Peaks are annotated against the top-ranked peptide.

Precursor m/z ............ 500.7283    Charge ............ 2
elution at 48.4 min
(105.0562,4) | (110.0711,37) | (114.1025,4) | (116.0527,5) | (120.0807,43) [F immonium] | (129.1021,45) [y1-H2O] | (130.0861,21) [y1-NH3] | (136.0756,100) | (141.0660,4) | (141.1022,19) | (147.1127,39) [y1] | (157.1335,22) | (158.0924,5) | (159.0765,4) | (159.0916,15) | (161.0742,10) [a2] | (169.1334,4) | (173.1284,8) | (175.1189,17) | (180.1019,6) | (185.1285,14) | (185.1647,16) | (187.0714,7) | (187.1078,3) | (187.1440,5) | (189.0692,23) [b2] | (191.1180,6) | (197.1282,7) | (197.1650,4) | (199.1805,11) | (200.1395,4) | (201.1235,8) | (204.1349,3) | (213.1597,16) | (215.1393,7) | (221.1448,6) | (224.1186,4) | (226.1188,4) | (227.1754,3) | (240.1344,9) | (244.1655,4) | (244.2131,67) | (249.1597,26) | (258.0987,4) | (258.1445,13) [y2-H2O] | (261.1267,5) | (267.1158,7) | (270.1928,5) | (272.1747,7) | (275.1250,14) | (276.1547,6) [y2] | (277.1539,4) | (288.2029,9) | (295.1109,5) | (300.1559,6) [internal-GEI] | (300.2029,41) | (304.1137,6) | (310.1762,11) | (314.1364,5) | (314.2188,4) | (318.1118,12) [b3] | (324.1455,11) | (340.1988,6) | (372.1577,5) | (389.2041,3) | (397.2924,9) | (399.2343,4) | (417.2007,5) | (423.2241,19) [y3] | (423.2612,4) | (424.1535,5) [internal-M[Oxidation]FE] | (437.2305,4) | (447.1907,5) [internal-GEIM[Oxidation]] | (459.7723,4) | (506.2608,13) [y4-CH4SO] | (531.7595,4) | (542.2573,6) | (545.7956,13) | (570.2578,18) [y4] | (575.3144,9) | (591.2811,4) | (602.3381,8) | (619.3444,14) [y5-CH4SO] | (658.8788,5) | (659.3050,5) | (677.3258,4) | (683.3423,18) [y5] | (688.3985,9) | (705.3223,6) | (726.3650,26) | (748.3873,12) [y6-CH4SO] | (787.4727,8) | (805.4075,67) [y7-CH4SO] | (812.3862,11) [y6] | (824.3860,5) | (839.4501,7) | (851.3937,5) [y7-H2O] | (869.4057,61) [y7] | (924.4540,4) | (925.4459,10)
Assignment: MGEIM[Oxidation]FEK
Match probability: 99%
Modified residues: oxidation on M5 | Monoisotopic mass: 999.4405 Da | Mass error: +1.5 ppm | Bond coverage: 7 of 7 | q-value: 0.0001 | Protein: Actin-related protein 2 (EHI_111050, C4M5I6) | Order not fixed by the main ion series: none

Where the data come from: Taxon: Entamoeba histolytica HM-1:IMSS. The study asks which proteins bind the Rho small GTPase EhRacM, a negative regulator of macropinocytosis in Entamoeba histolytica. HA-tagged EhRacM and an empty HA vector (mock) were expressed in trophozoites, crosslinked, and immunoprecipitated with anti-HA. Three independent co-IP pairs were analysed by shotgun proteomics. enzyme=trypsin. Instrument = Orbitrap Fusion Lumos.